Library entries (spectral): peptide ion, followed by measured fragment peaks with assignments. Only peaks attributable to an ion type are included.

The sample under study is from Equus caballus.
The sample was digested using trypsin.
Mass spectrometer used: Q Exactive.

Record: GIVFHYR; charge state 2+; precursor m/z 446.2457
110.071 390 Imm-H
112.087 32 Imm-R-NH3
120.081 241 Imm-F
136.075 83 Imm-Y
143.118 999 a_2
158.092 40 y_1-NH3
171.112 311 b_2
175.119 285 y_1
257.139 61 int(FH-CO)
270.181 41 b_3
273.134 44 int(HY-CO)
285.134 211 int(FH)
301.129 69 int(HY)
311.658 89 y_4^2
321.155 59 y_2-NH3
338.181 194 y_2
361.192 17 y_5^2
384.202 112 int(VFH)
448.197 37 int(FHY)
458.214 114 y_3-NH3
475.240 295 y_3
605.280 34 y_4-NH3
622.308 439 y_4
704.350 33 y_5-NH3
721.376 280 y_5
Confidence in the match: very high, 98%

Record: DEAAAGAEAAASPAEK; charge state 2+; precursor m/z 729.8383
101.071 21 int(AG-CO)
102.055 58 Imm-E
115.087 67 int(AA-CO)
129.066 66 int(AG)
129.102 53 y_1-H2O
130.086 29 y_1-NH3
141.102 48 int(PA-CO)
143.081 127 int(AA)
147.113 66 y_1
157.097 20 int(SP-CO)
159.076 22 int(AS)
169.097 111 int(PA)
173.092 30 int(EA-CO)
183.076 23 int(EA-H2O)
185.092 33 int(SP)
200.102 72 int(AAG)
201.087 108 int(EA)
214.118 46 int(AAA)
217.081 338 a_2
238.118 28 int(ASP-H2O)
245.076 999 b_2
254.113 53 int(EAA-H2O)
256.128 53 int(ASP)
258.108 69 int(GAE)
258.144 118 y_2-H2O
271.139 51 int(AAAG)
272.124 82 int(EAA)
276.155 106 y_2
298.103 70 b_3-H2O
298.139 183 int(PAE)
301.150 25 int(AAAS)
316.113 766 b_3
327.165 24 int(AASP)
329.145 88 int(AGAE)
343.160 26 int(EAAA)
347.192 60 y_3
359.156 34 a_4
369.140 43 b_4-H2O
385.171 61 int(SPAE)
387.150 215 b_4
426.233 49 y_4-H2O
430.193 26 a_5
444.244 756 y_4
458.188 19 b_5
497.198 30 b_6-H2O
513.266 52 y_5-H2O
515.208 29 b_6
531.276 255 y_5
602.313 172 y_6
673.350 140 y_7
744.387 147 y_8
855.415 30 y_9-H2O
873.430 105 y_9
944.464 44 y_10
983.475 22 y_11-H2O
1001.487 203 y_11
1072.525 123 y_12
1143.559 28 y_13
Confidence in the match: very high, 99%

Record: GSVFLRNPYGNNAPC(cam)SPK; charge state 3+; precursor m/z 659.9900
101.107 52 Imm-K
112.087 59 Imm-R-NH3
117.066 121 a_2
120.081 582 Imm-F
127.050 115 b_2-H2O
129.102 437 y_1-H2O
130.086 302 y_1-NH3
133.043 49 Imm-C(cam)
136.075 265 Imm-Y
145.060 109 b_2
147.113 485 y_1
157.097 59 y_3-H2O^2
158.092 52 int(NA-CO)
167.081 51 int(SP-H2O)
172.071 57 int(GN)
185.091 58 int(SP)
186.087 49 int(NA)
226.118 458 b_3-H2O
226.154 183 y_2-H2O
229.093 64 int(NN)
230.095 110 int(PC(cam)-CO)
233.128 181 int(PY-CO)
244.129 141 b_3
244.165 682 y_2
258.090 276 int(PC(cam))
261.122 70 int(PY)
270.192 49 int(LR)
286.114 49 int(GNN)
294.644 93 y_5^2
313.186 99 y_3-H2O
331.197 413 y_3
345.122 306 int(PC(cam)S)
417.261 110 int(FLR)
491.227 110 y_4
531.303 158 int(FLRN)
570.268 48 y_5-H2O
588.280 999 y_5
746.431 78 a_7
773.359 106 y_7
774.424 341 b_7
887.404 44 y_8
927.391 68 y_9-NH3
944.422 192 y_9
1006.545 85 a_9
1034.533 56 b_9
1091.558 60 b_10
Confidence in the match: very high, 99%